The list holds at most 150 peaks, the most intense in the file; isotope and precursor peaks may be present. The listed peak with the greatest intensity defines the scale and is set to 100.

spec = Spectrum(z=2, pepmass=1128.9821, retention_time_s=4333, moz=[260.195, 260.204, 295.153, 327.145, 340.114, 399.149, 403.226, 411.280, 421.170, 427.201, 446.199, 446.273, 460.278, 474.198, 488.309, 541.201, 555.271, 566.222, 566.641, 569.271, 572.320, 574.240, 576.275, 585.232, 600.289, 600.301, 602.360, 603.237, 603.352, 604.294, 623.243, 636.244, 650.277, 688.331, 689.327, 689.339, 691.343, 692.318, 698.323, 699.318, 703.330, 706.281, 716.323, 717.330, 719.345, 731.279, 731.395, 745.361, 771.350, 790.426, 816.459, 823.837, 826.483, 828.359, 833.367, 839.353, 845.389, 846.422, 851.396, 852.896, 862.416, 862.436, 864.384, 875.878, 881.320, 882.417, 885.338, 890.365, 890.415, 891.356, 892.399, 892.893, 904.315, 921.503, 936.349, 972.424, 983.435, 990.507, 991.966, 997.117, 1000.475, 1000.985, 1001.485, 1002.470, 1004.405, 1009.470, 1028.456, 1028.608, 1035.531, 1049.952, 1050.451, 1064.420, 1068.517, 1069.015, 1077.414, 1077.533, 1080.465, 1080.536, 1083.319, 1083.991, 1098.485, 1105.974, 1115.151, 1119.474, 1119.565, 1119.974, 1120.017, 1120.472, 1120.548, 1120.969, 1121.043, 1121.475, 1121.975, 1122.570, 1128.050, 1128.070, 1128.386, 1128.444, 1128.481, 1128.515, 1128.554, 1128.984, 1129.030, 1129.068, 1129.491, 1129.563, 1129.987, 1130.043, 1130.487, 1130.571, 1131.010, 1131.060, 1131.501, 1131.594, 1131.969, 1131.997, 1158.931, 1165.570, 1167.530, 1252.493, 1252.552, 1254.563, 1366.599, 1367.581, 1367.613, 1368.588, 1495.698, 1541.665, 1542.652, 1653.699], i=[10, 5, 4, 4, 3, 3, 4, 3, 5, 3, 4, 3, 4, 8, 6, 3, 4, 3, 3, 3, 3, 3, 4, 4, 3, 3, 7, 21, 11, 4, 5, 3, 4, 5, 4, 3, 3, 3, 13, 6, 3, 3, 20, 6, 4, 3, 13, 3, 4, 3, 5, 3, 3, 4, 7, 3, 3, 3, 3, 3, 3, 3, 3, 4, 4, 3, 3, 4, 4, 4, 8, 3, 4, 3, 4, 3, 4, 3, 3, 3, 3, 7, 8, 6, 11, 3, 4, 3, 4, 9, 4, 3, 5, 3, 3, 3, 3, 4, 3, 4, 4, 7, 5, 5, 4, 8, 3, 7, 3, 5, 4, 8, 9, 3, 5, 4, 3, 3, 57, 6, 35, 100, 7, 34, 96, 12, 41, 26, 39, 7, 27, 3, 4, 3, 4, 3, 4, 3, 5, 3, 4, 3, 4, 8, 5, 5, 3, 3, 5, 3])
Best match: GTWEELC[+71.0371]N[+0.9840]SC[+71.0371]EMENEVLK
Match confidence: 75%
Not ruled out: GTWEELC[+71.0371]NSC[+71.0371]EMENEVLK via the M+1 peak (20%)
The 1 Da shift has two readings: isotope or deamidation.
Peak annotations for the leading candidate: 260.195 y2, 327.145 b3-H2O, 474.198 b4, 488.309 y4, 585.232 b5-H2O, 602.360 y5, 603.237 b5, 688.331 a6, 689.339 a6 13C, 698.323 b6-H2O, 716.323 b6, 717.330 b6 13C, 731.395 y6, 862.436 y7, 890.365 b7, 1049.952 y16++, 1050.451 y16++ 13C, 1119.974 parent-H2O++, 1120.472 parent-H2O++ 13C, 1120.969 parent-H2O++ 13C2, 1121.475 parent-H2O++ 13C3, 1252.552 y10, 1367.581 y11, 1368.588 y11 13C

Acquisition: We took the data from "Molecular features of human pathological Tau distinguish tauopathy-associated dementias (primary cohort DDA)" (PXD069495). organism=Homo sapiens. The sample: material: cerebral cortex; clinical group: chronic traumatic encephalopathy; extract: sarkosyl-insoluble fraction. Enzyme used for proteolysis: trypsin. The peptides were measured on timsTOF Pro.